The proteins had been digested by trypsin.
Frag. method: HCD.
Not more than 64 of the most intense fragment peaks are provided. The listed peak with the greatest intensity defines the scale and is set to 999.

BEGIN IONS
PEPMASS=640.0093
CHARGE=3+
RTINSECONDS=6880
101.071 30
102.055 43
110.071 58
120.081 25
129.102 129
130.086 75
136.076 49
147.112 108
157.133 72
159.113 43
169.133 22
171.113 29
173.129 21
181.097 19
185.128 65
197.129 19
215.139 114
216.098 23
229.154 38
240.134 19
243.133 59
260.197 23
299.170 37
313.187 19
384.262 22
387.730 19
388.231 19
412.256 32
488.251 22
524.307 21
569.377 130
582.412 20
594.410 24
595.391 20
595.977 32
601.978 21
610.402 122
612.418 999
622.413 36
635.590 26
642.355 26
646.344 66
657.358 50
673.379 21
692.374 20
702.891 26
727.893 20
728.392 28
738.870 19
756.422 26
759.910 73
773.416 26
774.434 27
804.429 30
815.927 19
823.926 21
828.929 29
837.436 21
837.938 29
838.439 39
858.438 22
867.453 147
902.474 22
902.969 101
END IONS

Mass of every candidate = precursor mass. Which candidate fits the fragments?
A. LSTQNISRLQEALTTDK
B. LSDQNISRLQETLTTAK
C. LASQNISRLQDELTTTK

The answer is LASQNISRLQDELTTTK, option C.

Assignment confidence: 99%
Ions assigned:
147.11,y1 +K
692.37,y6
646.34,y11²⁺
702.89,y12²⁺ +I
759.91,y13²⁺ +N
823.93,y14²⁺ +Q
867.45,y15²⁺ +S
902.97,y16²⁺ +A
185.13,b2 +LA
129.10,y1-H2O
130.09,y1-NH3
858.44,y15-H2O²⁺
157.13,a2
101.07,immonium Q
102.06,immonium E